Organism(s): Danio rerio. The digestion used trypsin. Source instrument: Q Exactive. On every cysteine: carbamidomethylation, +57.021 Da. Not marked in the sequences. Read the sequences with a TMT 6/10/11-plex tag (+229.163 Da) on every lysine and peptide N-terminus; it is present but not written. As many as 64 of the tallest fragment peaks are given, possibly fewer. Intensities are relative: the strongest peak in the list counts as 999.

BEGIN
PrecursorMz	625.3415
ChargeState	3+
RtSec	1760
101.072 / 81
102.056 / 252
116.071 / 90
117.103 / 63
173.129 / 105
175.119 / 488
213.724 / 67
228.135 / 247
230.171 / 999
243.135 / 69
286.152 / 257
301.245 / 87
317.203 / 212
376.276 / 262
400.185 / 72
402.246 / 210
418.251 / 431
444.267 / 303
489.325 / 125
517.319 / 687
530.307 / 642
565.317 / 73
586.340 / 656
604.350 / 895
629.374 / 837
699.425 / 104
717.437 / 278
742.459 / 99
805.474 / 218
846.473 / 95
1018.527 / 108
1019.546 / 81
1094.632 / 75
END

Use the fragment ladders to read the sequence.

The precursor has m/z 625.3415 and charge 3+, which gives a neutral mass of 1873.003 Da.

y series, C-terminal end first, starting from the mass of water plus a proton (19.018):
y1 175.119: +156.101 = R
y3 402.246: +227.127 = possibly A + R, or L/I + N, or Q + V (order not shown)
y4 530.307: +128.061 = Q
y5 629.374: +99.067 = V
y6 742.459: +113.085 = L/I
Mass difference, last y ion to MH+: 1131.55 = residues not identified by this step

b series, N-terminal residue first, counted from a proton (1.007):
b1 317.203: +316.196 = S with the terminal +229.16
b2 418.251: +101.048 = T
b3 517.319: +99.068 = V
b4 604.350: +87.031 = S
b5 717.437: +113.087 = L/I
b6 846.473: +129.036 = E
b8 1018.527: +172.054 = possibly D + G (order not shown)

From b 1018.527, y 742.459 and the neutral mass: 114.03 = N

Result: STVSLE<172.054>NLVQ<227.127>R, incomplete where a mass is shown. Read L as L or I.

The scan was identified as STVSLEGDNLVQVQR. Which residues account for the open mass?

172.054: GD, 172.048 by calculation
227.127: VQ, 227.127 by calculation
Total: 1873.011 Da calculated, 1873.003 Da from the precursor.

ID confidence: 99%
Peak annotations:
  230.171 cleaved tag
  604.350 b4
  629.374 y5
  517.319 b3
  586.340 b4-H2O
  530.307 y4
  175.119 y1
  418.251 b2
  717.437 b5
  286.152 y2-NH3
  102.056 immonium E
  228.135 internal NL
  317.203 b1
  402.246 y3
  489.325 a3
  1018.527 b8
  699.425 b5-H2O
  742.459 y6
  846.473 b6
  101.072 immonium Q
  400.185 internal GDNL
  243.135 internal LE